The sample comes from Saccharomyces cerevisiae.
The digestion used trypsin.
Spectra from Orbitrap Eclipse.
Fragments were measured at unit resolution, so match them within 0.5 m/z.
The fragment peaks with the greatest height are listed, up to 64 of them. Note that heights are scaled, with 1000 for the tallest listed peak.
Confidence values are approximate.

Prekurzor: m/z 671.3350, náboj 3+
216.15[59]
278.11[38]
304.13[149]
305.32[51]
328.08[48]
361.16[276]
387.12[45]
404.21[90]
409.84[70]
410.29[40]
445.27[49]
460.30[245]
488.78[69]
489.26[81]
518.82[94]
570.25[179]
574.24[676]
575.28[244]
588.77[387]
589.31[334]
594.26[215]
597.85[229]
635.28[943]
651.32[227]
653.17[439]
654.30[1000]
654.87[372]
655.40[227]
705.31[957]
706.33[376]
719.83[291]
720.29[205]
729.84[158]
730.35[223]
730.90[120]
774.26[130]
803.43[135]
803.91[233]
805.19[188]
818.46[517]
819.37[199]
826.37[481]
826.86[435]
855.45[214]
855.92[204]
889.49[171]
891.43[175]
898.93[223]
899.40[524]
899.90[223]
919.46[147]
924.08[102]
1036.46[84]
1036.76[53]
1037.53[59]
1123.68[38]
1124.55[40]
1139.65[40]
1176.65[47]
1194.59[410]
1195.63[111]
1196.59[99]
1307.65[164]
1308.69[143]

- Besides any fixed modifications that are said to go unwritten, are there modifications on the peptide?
  Modifications to report: none.

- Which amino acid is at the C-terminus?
  Residue: arginine (R).

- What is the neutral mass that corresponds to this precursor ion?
  The value is 2010.983 Da, the product of (m/z − 1.00728) and 3.

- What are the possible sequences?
  SGAPANLYVYSAIMNVGER, probability 99%

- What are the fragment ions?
  654.30 b13(2+); 705.31 y6; 574.24 y5; 899.40 y16(2+); 818.46 y7; 826.37 b16(2+); 1194.59 b12; 588.77 b12-H2O(2+); 706.33 y6 13C; 719.83 b14(2+); 361.16 y3; 460.30 y4; 575.28 y5 13C; 597.85 b12(2+); 594.26 b7-NH3; 819.37 y7 13C; 570.25 y10(2+); 889.49 y8; 1307.65 b13; 304.13 y2; 919.46 b18(2+); 1308.69 b13 13C; 774.26 b8; 1195.63 b12 13C; 518.82 b10(2+); 1036.46 b10; 409.84 y7(2+); 488.78 y9(2+); 216.15 b3; 445.27 y8(2+); 1176.65 b12-H2O; 1139.65 y10; 1123.68 b11

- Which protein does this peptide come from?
  Serine hydroxymethyltransferase, mitochondrial (SHM1, P37292), residues 126 to 144.